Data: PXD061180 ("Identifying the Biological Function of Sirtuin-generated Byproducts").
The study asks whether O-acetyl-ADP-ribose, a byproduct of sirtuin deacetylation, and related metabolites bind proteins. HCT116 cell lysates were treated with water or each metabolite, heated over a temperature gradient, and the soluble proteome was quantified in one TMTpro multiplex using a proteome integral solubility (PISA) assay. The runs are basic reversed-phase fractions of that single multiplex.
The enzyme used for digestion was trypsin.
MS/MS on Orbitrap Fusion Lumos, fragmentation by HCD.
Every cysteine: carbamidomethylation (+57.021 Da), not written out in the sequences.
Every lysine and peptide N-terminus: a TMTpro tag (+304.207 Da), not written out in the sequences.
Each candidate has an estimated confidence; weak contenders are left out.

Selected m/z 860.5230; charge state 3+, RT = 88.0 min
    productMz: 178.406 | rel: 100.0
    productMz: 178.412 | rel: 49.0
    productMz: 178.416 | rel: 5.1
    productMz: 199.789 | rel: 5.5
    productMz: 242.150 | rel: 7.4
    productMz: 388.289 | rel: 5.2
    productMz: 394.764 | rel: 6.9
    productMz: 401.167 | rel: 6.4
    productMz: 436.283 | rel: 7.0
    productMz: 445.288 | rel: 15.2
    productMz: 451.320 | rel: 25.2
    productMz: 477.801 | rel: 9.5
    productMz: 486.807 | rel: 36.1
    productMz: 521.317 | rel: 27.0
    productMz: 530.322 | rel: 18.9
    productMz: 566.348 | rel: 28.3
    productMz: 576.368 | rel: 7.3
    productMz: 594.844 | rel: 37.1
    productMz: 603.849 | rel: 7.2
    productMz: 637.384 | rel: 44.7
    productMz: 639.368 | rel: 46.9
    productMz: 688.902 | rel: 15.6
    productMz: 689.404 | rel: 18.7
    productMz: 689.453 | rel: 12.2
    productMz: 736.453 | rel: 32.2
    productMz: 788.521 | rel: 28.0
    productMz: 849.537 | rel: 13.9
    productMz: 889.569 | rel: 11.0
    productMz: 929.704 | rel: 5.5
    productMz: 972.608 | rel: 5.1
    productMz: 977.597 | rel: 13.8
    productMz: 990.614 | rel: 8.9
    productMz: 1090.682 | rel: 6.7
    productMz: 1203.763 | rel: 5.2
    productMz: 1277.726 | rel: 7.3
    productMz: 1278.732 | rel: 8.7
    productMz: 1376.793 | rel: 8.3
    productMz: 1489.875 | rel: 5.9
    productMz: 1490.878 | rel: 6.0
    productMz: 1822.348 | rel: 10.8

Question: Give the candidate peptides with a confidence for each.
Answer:
* TGIIVTTSEAVLLQLVADK | 99%

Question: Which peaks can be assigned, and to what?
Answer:
* 451.320 = y1
* 566.348 = y2
* 637.384 = y3
* 736.453 = y4
* 849.537 = y5
* 977.597 = y6
* 1090.682 = y7
* 1203.763 = y8
* 576.368 = b3
* 689.453 = b4
* 788.521 = b5
* 889.569 = b6
* 990.614 = b7
* 1277.726 = b10
* 1376.793 = b11
* 1489.875 = b12
* 972.608 = b7-H2O
* 1278.732 = b10 isotope
* 1490.878 = b12 isotope

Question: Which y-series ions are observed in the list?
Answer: y1, y2, y3, y4, y5, y6, y7 and y8.

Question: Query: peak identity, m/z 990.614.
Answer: For m/z 990.614, the assignment is b7: the first 7 residues (TGIIVTT), charge 1+.

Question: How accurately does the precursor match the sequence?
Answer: The error is +1.1 ppm, given a calculated m/z of 860.5220.

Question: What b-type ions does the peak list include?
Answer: b3, b4, b5, b6, b7, b10, b11 and b12.